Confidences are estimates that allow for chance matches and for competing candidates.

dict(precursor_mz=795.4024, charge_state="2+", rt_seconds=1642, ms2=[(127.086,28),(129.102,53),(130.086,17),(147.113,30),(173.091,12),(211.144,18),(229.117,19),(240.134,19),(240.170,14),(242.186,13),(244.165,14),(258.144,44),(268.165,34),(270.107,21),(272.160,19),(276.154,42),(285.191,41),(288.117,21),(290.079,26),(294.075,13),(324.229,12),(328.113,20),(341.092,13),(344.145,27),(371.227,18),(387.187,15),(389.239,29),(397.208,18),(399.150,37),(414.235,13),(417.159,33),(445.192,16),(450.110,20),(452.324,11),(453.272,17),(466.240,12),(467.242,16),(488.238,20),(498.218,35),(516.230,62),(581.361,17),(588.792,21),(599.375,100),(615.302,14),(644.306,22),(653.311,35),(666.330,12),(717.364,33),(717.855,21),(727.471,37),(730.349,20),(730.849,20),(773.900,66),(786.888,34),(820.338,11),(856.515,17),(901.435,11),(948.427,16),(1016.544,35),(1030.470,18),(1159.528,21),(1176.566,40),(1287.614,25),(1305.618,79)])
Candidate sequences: {"LK(+43.01)EC(+57.02)C(+57.02)EKPLLEK": "75%", "(+43.01)-LKEC(+57.02)C(+57.02)EKPLLEK": "15%"}
Positional isomers that this scan does not fully resolve.
Source protein: Albumin (ALB, P02768)
Protein positions: 299-310
Taxon: Homo sapiens
Neutral mass: 1588.790 Da
Peak labels (first sequence): 129.102 [y1-H2O], 130.086 [y1-NH3], 147.113 [y1], 211.144 [internal PL], 258.144 [y2-H2O], 268.165 [b2-NH3], 276.154 [y2], 285.191 [b2], 290.079 [internal EC(+57.02)], 324.229 [internal PLL], 371.227 [y3-H2O], 389.239 [y3], 397.208 [b3-NH3], 414.235 [b3], 450.110 [internal EC(+57.02)C(+57.02)], 452.324 [internal KPLL], 453.272 [internal PLLE], 581.361 [y5-H2O], 588.792 [y9²⁺], 599.375 [y5], 644.306 [y10-H2O²⁺], 653.311 [y10²⁺], 727.471 [y6], 730.349 [y11-NH3²⁺], 730.849 [y11-NH3²⁺ iso1], 786.888 [parent-NH3²⁺], 856.515 [y7], 1016.544 [y8], 1176.566 [y9], 1287.614 [y10-H2O], 1305.618 [y10]

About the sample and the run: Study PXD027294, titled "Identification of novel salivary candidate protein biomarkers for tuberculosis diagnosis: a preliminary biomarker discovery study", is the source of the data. The sample originates from Homo sapiens. Experimental condition: material: saliva. The enzyme used for digestion was trypsin. Spectra were recorded on Q Exactive using HCD fragmentation.